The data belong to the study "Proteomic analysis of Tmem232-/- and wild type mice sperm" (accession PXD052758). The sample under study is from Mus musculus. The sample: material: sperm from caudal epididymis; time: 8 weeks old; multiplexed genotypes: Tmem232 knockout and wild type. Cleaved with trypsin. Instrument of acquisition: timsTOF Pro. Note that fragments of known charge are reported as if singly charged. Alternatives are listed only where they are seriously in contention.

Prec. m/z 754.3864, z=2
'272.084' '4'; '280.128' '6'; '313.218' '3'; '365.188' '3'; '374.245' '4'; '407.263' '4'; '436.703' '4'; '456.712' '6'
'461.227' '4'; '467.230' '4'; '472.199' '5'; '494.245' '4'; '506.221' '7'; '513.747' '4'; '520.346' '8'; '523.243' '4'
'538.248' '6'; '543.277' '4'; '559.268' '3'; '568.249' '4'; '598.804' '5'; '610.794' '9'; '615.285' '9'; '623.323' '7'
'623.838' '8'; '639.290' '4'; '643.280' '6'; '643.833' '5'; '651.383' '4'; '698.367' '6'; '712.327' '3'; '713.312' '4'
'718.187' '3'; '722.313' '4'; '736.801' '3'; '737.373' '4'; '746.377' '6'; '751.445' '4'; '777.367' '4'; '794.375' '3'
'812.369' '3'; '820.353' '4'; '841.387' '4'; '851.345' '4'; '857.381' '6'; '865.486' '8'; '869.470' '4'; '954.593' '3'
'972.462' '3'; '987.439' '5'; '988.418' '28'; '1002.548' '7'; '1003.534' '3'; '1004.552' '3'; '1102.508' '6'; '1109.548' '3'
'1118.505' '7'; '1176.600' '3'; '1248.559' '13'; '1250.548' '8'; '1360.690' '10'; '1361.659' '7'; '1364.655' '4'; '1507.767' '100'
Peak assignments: 407.263 y3+ +FLK; 520.346 y4+ +L; 651.383 y5+ +M; 865.486 y7+ +DV; 1002.548 y8+ +H; 1360.690 y11+ +DKD; 506.221 b4+; 643.280 b5+ +H; 857.381 b7+ +DV; 988.418 b8+ +M; 1248.559 b10+ +LF; 1361.659 b11+ +L; 615.285 a5+; 374.245 int LFL
Ranking:
#1 FDKDHDVMLFLK, 99%
Modified residues: none; Chemical formula: C70H106N16O19S; Calculated monoisotopic mass: 1506.7541 Da; Mass error: +2.8 ppm; Matched intensity: 27%; Bonds covered: 8 of 11; Protein's organism: Mus musculus; Observed mass: 1506.758 Da